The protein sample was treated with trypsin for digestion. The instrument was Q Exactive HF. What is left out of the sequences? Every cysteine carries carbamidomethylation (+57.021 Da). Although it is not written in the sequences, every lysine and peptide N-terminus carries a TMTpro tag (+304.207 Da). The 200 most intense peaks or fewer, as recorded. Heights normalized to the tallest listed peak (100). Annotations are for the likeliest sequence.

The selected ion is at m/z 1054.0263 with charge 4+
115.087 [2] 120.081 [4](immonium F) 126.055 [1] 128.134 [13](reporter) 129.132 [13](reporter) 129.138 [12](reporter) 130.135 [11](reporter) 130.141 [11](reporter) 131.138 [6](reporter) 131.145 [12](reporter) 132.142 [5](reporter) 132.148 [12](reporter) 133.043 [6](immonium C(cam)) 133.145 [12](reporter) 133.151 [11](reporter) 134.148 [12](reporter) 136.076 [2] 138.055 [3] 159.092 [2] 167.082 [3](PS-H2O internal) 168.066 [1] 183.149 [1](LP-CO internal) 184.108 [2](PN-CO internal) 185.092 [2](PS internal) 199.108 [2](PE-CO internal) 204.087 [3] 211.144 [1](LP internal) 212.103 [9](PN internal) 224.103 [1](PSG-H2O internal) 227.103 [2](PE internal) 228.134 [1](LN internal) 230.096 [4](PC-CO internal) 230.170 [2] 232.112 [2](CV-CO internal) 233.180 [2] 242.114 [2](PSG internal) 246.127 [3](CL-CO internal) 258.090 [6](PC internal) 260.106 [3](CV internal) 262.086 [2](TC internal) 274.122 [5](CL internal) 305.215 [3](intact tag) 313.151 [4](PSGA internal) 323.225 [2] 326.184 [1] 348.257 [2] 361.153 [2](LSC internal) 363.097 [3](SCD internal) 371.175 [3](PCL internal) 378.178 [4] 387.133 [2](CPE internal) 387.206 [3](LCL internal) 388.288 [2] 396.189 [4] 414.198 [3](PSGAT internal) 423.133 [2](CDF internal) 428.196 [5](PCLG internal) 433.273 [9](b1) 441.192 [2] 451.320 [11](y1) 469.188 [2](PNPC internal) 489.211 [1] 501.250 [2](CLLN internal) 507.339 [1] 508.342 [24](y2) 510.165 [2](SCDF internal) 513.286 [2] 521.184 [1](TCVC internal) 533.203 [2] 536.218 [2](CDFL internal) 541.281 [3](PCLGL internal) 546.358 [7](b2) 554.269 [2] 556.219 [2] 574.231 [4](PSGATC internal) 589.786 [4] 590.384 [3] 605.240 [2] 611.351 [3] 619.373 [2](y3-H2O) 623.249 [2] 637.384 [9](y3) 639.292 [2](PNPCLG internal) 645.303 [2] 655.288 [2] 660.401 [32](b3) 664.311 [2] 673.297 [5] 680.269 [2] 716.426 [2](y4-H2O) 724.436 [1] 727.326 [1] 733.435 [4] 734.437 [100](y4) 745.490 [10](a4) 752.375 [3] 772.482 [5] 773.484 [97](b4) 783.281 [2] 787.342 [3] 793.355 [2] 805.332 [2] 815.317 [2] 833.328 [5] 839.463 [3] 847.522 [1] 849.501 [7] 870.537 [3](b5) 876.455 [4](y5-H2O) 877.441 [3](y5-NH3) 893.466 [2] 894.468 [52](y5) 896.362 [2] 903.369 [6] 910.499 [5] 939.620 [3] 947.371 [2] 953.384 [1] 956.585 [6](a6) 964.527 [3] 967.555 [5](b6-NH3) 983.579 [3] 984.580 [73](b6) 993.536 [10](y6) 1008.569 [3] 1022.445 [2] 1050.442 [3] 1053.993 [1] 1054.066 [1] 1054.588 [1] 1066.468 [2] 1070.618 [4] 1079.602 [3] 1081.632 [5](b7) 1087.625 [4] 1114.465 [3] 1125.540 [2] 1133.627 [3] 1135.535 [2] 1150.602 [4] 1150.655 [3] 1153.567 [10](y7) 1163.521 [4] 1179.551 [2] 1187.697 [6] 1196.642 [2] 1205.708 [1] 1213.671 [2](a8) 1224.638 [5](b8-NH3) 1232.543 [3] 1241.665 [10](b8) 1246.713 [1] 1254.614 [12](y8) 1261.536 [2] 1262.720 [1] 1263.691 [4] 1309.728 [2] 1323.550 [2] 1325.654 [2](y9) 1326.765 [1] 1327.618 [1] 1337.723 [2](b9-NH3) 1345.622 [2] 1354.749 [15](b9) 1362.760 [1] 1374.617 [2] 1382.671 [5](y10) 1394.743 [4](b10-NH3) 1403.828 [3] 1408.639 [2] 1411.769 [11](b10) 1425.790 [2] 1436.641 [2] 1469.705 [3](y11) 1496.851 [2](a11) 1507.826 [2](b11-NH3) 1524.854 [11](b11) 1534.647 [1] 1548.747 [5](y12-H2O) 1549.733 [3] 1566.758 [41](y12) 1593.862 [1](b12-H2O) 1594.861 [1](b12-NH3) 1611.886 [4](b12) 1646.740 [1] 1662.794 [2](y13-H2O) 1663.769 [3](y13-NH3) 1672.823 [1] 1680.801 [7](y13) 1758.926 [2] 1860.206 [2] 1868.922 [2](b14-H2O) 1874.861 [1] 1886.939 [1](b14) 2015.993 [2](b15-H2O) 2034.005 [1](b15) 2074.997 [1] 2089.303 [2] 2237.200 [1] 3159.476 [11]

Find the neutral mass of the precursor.
Using (m/z − 1.00728) × 4, the mass is 4212.076 Da.

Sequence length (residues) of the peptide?
Residues: 32.

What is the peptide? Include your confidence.
QLNLPNPCLGLSCDFLCLLNPSGATCVCPEGK (0.99)

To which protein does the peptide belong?
LDL receptor related protein 1B (Lrp1b, F1M443), residues 3846 to 3877 (other genes whose proteins hold it: 1).

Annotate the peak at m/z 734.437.
The peak at m/z 734.437 comes from y4, that is, the last 4 residues (PEGK), charge 1+.